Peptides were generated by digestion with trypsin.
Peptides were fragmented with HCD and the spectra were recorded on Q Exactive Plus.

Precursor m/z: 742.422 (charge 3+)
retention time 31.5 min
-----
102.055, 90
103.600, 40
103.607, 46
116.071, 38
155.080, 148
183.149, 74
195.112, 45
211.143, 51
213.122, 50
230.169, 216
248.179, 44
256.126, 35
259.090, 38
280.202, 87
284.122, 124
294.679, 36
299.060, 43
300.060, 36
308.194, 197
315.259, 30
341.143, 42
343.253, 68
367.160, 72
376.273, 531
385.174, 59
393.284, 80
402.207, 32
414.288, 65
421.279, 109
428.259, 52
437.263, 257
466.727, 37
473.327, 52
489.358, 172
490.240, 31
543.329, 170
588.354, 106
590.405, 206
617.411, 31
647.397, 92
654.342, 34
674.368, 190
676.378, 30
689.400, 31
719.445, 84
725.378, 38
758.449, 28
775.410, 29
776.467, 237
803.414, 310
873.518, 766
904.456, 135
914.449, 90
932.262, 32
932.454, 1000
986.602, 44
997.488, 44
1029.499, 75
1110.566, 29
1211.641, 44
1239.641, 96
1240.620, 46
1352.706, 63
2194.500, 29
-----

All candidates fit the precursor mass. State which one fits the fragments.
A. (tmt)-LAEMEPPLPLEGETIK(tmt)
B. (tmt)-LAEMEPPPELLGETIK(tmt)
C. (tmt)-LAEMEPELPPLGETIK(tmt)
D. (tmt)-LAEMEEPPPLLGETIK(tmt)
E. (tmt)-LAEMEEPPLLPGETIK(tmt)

The answer is E. b and y ions matched: 10 for A, 10 for B, 13 for C, 13 for D and 17 for E.

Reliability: 99%
Assignments:
- y1, 376.273
- y2, 489.358
- y3, 590.405
- y4, 719.445
- y5, 776.467
- y6, 873.518
- y6(2+), 437.263
- y7, 986.602
- y10(2+), 647.397
- b1, 343.253
- b2, 414.288
- b3, 543.329
- b4, 674.368
- b5, 803.414
- b6, 932.454
- b7, 1029.499
- b9, 1239.641
- y5-18, 758.449
- y6-18(2+), 428.259
- b6-18, 914.449
- a1, 315.259
- a6, 904.456
- a9, 1211.641
- internal-PG, 155.080
- internal-PL-28, 183.149
- internal-PP, 195.112
- internal-PL, 211.143
- internal-EE, 259.090
- internal-PGE, 284.122
- internal-PPL, 308.194
- internal-PPLL, 421.279
- imm(E), 102.055
- intact tag, 230.169